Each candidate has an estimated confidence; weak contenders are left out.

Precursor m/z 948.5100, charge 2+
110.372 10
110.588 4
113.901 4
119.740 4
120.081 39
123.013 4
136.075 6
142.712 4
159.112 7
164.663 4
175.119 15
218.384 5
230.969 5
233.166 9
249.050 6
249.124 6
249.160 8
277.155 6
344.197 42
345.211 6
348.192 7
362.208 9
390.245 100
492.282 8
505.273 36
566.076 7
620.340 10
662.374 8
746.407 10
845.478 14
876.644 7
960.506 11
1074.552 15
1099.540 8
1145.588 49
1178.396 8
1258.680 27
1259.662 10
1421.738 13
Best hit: LTFLYLANDVIQN[+0.9840]SKR
Assignment confidence: very high
Also possible: none found
Modifications: deamidation on N13
Precursor error: -5.2 ppm
Matched intensity: 77%
Backbone bonds with an ion: 11 of 15
Order not fixed by the main ion series: L1-F3, I11-Q12, S14-K15
Peak assignments: imm F = 120.08; imm Y = 136.08; y1 = 175.12; int. TF = 249.12; int. LY-CO = 249.16; int. LY = 277.16; b3-H2O = 344.20; int. YLA = 348.19; b3 = 362.21; y3 = 390.25; y4 = 505.27; b5-H2O = 620.34; y6 = 746.41; y7 = 845.48; y8 = 960.51; y9 = 1074.55; y10 = 1145.59; y11 = 1258.68; y12 = 1421.74

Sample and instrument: The specimen is from Homo sapiens. Protease used: trypsin. Method used for fragmentation: HCD.